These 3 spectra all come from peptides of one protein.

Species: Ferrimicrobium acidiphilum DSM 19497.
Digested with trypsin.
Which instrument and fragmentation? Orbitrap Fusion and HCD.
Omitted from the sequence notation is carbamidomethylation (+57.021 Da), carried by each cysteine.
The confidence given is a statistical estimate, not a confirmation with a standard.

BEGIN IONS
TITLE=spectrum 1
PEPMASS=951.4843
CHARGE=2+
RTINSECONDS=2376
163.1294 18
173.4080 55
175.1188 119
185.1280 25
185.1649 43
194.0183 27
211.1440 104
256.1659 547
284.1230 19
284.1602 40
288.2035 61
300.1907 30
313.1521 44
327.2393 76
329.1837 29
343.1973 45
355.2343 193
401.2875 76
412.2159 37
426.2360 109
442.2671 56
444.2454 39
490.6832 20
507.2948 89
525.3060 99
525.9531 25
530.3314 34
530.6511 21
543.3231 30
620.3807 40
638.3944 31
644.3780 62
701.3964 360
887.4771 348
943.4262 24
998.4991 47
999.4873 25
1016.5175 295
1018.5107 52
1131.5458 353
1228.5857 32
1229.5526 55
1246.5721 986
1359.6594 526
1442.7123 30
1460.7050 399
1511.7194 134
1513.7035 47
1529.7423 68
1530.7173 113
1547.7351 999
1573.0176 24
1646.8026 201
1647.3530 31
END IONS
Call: AAIVSTIDDEWGNELIR
Match probability: 0.99
Interpreted peaks: y1 +R at 175.1188 | y2 +I at 288.2035 | y3 +L at 401.2875 | y4 +E at 530.3314 | y5 +N at 644.3780 | y6 +G at 701.3964 | y7 +W at 887.4771 | y8 +E at 1016.5175 | y9 +D at 1131.5458 | y10 +D at 1246.5721 | y11 +I at 1359.6594 | y12 +T at 1460.7050 | y13 +S at 1547.7351 | y14 +V at 1646.8026 | b3 +AAI at 256.1659 | b4 +V at 355.2343 | b5 +S at 442.2671 | y8-H2O at 998.4991 | y8-NH3 at 999.4873 | y10-NH3 at 1229.5526 | y13-NH3 at 1530.7173 | b6-H2O at 525.3060 | b7-H2O at 638.3944 | a4 at 327.2393 | int. AI at 185.1280 | int. IVS at 300.1907

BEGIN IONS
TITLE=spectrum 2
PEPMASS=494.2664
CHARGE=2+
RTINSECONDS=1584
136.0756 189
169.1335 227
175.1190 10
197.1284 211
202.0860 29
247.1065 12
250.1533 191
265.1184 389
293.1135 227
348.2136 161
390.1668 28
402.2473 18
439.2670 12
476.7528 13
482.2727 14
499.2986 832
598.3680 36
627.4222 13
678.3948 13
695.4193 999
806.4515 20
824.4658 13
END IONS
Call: YEPVPGIGR
Match probability: 0.99
Interpreted peaks: y1 +R at 175.1190 | y4 +GIG at 402.2473 | y5 +P at 499.2986 | y5 2+ at 250.1533 | y6 +V at 598.3680 | y7 +P at 695.4193 | y7 2+ at 348.2136 | y8 +E at 824.4658 | b2 +YE at 293.1135 | b3 +P at 390.1668 | y5-NH3 at 482.2727 | y7-NH3 at 678.3948 | y8-H2O at 806.4515 | a2 at 265.1184 | int. PV-CO at 169.1335 | int. PV at 197.1284 | imm. Y at 136.0756

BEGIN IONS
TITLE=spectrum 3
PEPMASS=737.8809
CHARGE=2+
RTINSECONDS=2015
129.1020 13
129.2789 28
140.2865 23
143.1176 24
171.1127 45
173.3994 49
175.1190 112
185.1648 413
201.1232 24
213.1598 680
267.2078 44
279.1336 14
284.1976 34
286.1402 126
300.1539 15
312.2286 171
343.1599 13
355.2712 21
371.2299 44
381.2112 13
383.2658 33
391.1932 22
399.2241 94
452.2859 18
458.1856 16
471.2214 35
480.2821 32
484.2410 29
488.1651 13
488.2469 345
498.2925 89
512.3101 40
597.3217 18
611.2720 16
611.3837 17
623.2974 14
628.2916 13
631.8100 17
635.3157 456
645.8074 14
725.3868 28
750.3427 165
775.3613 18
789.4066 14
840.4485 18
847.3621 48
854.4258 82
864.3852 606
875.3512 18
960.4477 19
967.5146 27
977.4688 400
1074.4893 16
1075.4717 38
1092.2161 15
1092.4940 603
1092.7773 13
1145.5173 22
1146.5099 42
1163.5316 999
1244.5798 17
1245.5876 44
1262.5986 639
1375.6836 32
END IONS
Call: VLVADINDFPTDR
Match probability: 0.99
Interpreted peaks: y1 +R at 175.1190 | y3 +TD at 391.1932 | y4 +P at 488.2469 | y5 +F at 635.3157 | y6 +D at 750.3427 | y7 +N at 864.3852 | y8 +I at 977.4688 | y9 +D at 1092.4940 | y10 +A at 1163.5316 | y11 +V at 1262.5986 | y11 2+ at 631.8100 | y12 +L at 1375.6836 | b2 +VL at 213.1598 | b3 +V at 312.2286 | b4 +A at 383.2658 | b5 +D at 498.2925 | b8 +IND at 840.4485 | y4-NH3 at 471.2214 | y7-NH3 at 847.3621 | y8-NH3 at 960.4477 | y9-H2O at 1074.4893 | y9-NH3 at 1075.4717 | y10-H2O at 1145.5173 | y10-NH3 at 1146.5099 | y11-NH3 2+ at 623.2974 | b5-H2O at 480.2821 | a2 at 185.1648 | a4 at 355.2712 | int. VA-CO at 143.1176 | int. VA at 171.1127 | int. LVA at 284.1976 | int. VAD at 286.1402 | int. ADI at 300.1539 | int. DIN at 343.1599 | int. LVAD at 399.2241 | int. DIND at 458.1856
Looks chimeric with: SKELTTEIDNNIEQISSYK (3+, m/z 738.04): y4 at 484.2410 | y5 at 597.3217 | y6 at 725.3868 | y7 at 854.4258 | y8 at 967.5146

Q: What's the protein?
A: Kynureninase (kynU, A0A0D8FX77).

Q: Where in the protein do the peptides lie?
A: AAIVSTIDDEWGNELIR (48-64), VLVADINDFPTDR (118-130), YEPVPGIGR (271-279).

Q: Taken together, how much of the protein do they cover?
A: 39 of 404 residues (10%).